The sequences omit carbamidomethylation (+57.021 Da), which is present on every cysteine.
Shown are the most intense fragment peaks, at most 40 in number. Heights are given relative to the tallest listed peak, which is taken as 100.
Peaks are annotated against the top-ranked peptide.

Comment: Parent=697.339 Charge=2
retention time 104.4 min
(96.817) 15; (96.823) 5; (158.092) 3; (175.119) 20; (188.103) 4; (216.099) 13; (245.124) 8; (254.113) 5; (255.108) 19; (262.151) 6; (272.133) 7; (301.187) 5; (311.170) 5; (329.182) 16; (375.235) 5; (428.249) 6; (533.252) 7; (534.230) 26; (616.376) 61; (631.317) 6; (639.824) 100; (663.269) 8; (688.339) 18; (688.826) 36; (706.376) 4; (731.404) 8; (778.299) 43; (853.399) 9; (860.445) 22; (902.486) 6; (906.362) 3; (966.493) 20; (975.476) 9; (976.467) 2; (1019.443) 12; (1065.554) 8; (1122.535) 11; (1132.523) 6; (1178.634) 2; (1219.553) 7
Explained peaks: {"y1 +R": 175.119, "y2 +S": 262.151, "y3 +I": 375.235, "y6 +GAL": 616.376, "y7 +D": 731.404, "y8 +E": 860.445, "y9 +D": 975.476, "y10 +F": 1122.535, "y11++ +R": 639.824, "b2 +DR": 272.133, "b4 +FD": 534.230, "b5 +E": 663.269, "b6 +D": 778.299, "b8 +GA": 906.362, "b9 +L": 1019.443, "b10 +I": 1132.523, "b11 +S": 1219.553, "y1-NH3": 158.092, "y2-NH3": 245.124, "y11-NH3++": 631.317, "b2-NH3": 255.108, "precursor-H2O++": 688.339, "precursor-NH3++": 688.826}
Peptide: DRFDEDGALISR, probability 99%
Formula: C58H92N18O22
Monoisotopic mass: 1392.6634 Da
Explained intensity: 77%
Residues whose order the peaks leave open: G7-A8
Another precursor seems to contribute: NTLVIM[+15.9949]TSNIGSK, charge 2, m/z 697.37; its peaks: b2 216.099, b3 329.182, b4 428.249, y7 706.376, y9 966.493, y10 1065.554

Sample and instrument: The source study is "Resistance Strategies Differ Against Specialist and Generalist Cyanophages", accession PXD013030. Recorded for this sample: organism: Synechococcus; treatment: uninfected. The digesting enzyme was trypsin. Peptides were fragmented with HCD and the spectra were recorded on Q Exactive.